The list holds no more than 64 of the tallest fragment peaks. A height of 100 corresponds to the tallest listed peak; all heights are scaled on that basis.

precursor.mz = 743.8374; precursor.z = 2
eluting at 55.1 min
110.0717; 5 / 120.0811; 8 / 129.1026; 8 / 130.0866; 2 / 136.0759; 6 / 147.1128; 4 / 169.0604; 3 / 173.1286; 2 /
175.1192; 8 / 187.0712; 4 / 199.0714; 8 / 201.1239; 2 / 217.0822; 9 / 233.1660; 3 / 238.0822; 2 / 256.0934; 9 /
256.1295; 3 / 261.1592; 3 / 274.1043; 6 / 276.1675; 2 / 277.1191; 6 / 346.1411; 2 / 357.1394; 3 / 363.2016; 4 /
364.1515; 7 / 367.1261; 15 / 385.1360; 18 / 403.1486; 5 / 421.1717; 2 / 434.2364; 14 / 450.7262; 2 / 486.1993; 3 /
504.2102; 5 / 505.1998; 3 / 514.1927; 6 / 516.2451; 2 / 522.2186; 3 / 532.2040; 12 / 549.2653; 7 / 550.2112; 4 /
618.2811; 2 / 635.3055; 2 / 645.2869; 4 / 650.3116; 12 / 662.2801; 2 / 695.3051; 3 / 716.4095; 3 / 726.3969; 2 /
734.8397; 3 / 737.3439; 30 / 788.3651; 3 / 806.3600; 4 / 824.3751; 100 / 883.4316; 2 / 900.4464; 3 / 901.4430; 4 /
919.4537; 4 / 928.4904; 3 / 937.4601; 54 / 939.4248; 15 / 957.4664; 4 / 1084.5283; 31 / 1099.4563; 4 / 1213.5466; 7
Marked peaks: 175.1192 (y1 +R), 276.1675 (y2 +T), 363.2016 (y3 +S), 434.2364 (y4 +A), 549.2653 (y5 +D), 650.3116 (y6 +T), 737.3439 (y7 +S), 824.3751 (y8 +S), 937.4601 (y9 +L), 1084.5283 (y10 +F), 187.0712 (b2 +EG), 274.1043 (b3 +S), 403.1486 (b4 +E), 550.2112 (b5 +F), 806.3600 (y8-H2O), 919.4537 (y9-H2O), 169.0604 (b2-H2O), 256.0934 (b3-H2O), 385.1360 (b4-H2O), 532.2040 (b5-H2O), 645.2869 (b6-H2O), 522.2186 (a5), 734.8397 (precursor-H2O^2), 173.1286 (int. LS-CO), 199.0714 (int. SE-H2O), 201.1239 (int. LS), 217.0822 (int. SE), 233.1660 (int. FL-CO), 261.1592 (int. FL), 277.1191 (int. EF), 346.1411 (int. SEF-H2O), 364.1515 (int. SEF), 421.1717 (int. GSEF), 120.0811 (immonium F)
Suggested sequence: EGSEFLSSTDASTR
ID confidence: 99%
Mods: none
Share of listed intensity explained: 75%
Backbone bonds with an ion: 12 of 13
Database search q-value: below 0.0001
Protein: WD repeat-containing protein 25 (WDR25, Q64LD2)
Protein positions: 387-400
Measured neutral mass: 1485.660 Da
Residues whose order the peaks leave open: E1-G2

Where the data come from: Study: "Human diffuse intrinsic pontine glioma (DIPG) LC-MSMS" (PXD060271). The sample derives from Homo sapiens. Enzyme used for proteolysis: trypsin. The spectra come from Q Exactive HF, and fragmentation was by HCD.